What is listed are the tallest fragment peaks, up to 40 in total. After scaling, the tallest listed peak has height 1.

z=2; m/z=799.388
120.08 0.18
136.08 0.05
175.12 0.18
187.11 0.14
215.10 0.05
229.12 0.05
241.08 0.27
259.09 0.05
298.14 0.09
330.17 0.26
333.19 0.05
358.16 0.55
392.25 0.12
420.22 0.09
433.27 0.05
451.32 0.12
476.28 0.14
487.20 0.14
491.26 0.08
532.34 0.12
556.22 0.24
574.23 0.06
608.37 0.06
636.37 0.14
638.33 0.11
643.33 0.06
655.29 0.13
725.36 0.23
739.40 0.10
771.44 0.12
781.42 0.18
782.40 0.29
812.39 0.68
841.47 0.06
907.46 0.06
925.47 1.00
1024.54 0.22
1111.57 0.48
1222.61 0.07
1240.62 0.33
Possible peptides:
1. (+42.01)-TDVESVISSFASSAR (high)
PTMs: acetylation on the N-terminus
Molecular formula: C67H108N18O27
Calculated mass: 1596.7631 Da
Share of listed intensity explained: 77%
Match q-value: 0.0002
Order not fixed by the main ion series: T1-D2, S13-A14
Annotation: y(1) 175.12 | y(3) 333.19 | y(4) 420.22 | y(5) 491.26 | y(6) 638.33 | y(7) 725.36 | y(8) 812.39 | y(9) 925.47 | y(10) 1024.54 | y(11) 1111.57 | y(12) 1240.62 | b(2) 259.09 | b(3) 358.16 | b(4) 487.20 | b(5) 574.23 | y(9)-H2O 907.46 | y(12)-H2O 1222.61 | b(2)-H2O 241.08 | b(5)-H2O 556.22 | b(6)-H2O 655.29 | a(3) 330.17 | internal SV 187.11 | internal DV 215.10 | internal VE 229.12 | F immonium 120.08

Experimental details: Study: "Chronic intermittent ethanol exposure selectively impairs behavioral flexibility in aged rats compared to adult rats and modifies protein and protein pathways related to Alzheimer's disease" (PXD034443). The biological source of the sample is Rattus norvegicus. The sample: material: hippocampus; time: young adult (8 weeks old at start); tmt mix: ethanol gavage and water gavage rats; fraction: 21. Enzyme used for proteolysis: trypsin. Data were collected on Q Exactive HF.